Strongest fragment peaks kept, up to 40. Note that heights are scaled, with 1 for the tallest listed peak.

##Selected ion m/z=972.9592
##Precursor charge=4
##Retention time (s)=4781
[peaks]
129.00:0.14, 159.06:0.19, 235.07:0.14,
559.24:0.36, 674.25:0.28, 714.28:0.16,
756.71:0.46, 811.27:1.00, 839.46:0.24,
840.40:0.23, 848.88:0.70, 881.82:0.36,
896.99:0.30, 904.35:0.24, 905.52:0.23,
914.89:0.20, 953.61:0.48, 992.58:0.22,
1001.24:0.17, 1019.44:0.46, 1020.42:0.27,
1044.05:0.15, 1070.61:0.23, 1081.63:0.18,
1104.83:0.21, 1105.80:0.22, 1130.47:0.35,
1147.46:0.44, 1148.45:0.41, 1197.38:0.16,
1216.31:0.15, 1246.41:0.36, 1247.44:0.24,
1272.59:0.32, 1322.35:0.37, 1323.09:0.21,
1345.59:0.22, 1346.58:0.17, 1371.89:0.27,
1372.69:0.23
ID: ASDDWWEGRHN[Ammonia-loss]GIDGLIPHQYIVVQDTEDGVVER - 30%
Labelled peaks: W immonium = 159.06; y5 = 559.24; y6 = 674.25; b19(3+) = 714.28; b20(3+) or y20(3+) = 756.71; b21(3+) or y14(2+) = 811.27; b22(3+) = 848.88; b23(3+) = 881.82; b16(2+) = 896.99; y8 = 904.35; b24(3+) = 914.89; b17(2+) = 953.61; y17(2+) = 992.58; y9 = 1019.44; y9 isotope = 1020.42; b19(2+) = 1070.61; y19(2+) or y29(3+) = 1105.80; y10 = 1147.46; b21(2+) = 1216.31; y11 = 1246.41; y11 isotope = 1247.44; b22(2+) = 1272.59; b23(2+) = 1322.35; y12 = 1345.59; y12 isotope = 1346.58; b24(2+) = 1371.89

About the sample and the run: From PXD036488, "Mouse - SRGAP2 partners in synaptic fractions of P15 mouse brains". Species of origin: Mus musculus. The proteins underwent trypsin digestion. Instrument: Orbitrap Fusion (fragmentation by HCD). The fragment scans are low resolution (about ±0.5 m/z).